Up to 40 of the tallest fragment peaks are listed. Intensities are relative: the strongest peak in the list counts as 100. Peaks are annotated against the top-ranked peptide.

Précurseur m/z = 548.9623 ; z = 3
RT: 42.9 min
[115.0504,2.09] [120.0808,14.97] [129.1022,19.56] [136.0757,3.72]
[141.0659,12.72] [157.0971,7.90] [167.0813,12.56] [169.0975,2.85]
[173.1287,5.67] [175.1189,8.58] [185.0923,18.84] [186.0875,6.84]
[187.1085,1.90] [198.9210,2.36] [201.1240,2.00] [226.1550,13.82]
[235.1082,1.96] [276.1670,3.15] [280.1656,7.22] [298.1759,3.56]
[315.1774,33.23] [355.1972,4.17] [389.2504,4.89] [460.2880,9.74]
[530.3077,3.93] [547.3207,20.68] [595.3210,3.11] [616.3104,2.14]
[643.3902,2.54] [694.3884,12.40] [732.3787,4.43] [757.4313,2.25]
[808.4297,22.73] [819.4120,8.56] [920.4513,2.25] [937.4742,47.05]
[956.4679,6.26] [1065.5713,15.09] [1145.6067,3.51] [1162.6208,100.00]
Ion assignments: y1 175.12; y2 276.17; y3 389.25; y4 460.29; y5 547.32; y6 694.39; y7 808.43; y8 937.47; y9 1065.57; y10 1162.62; b2 186.09; y8-NH3 920.45; PS-CO internal 157.10; PS-H2O internal 167.08; AP internal 169.10; SI-CO internal 173.13; PS internal 185.09; SI internal 201.12; PK internal 226.16; FS internal 235.11; PSI-H2O internal 280.17; PSI internal 298.18; PKE internal 355.20; PKENF internal 616.31; Imm-F 120.08
Peptide candidates:
1) NAPSIPKENFSALTR [99%]
PTMs: none
Bonds covered: 11 of 14
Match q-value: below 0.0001
Protein's organism: Schistosoma mansoni
Order not shown by the fragments: N1-A2, P3-I5

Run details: Source organism: Schistosoma mansoni. Experimental condition: material: esophageal fragment; time: adult, 45 days after mouse infection. Protease for the digest: trypsin.